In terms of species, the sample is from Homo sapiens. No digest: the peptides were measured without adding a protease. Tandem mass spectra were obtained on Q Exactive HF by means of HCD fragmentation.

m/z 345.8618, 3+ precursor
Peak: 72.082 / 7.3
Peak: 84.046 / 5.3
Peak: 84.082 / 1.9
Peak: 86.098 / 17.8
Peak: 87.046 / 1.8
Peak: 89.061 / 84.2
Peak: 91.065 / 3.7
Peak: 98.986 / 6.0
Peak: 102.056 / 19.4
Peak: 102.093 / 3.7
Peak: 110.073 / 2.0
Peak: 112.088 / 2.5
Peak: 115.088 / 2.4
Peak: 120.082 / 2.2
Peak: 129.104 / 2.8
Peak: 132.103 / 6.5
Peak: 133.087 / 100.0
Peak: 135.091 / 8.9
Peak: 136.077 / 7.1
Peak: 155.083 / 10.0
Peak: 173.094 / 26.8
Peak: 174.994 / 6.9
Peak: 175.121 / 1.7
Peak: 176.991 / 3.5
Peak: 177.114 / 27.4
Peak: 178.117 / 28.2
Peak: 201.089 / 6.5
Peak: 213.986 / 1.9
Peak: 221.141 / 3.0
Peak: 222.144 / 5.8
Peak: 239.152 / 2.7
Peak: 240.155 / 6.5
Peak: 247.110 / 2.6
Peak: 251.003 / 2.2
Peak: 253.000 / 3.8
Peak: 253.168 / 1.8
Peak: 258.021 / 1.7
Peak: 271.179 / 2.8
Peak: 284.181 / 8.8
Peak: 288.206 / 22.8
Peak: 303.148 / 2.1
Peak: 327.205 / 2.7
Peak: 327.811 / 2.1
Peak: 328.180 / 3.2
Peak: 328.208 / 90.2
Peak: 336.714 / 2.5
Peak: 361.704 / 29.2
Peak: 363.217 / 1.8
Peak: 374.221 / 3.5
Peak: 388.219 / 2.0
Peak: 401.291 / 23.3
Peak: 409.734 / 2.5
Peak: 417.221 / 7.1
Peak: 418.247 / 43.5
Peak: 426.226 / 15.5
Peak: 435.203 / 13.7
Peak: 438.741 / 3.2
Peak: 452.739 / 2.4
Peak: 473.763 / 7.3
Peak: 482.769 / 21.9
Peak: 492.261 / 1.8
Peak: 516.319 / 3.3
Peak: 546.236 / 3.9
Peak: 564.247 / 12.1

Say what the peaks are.
  84.05 imm(E-H2O)
  86.10 imm(L/I)
  102.06 imm(E)
  112.09 imm(R-NH3)
  132.10 y1
  136.08 imm(Y)
  173.09 a2
  201.09 b2
  271.18 y2-NH3
  288.21 y2
  336.71 y5++
  401.29 y3
  409.73 y6-NH3++
  418.25 y6++
  435.20 int(YRD)
  452.74 b7++
  473.76 y7-H2O++
  482.77 y7++
  516.32 y4
  564.25 int(EYRD)

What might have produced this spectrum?
AEYRDIRL
Confidence: high

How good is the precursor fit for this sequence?
The theoretical value, m/z 345.8576, yields a relative error of +12.2 ppm.

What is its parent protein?
Proteasome activator complex subunit 1 (PSME1, Q06323), residues 207 to 214.

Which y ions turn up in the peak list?
y1, y2, y3, y4, y5, y6 and y7.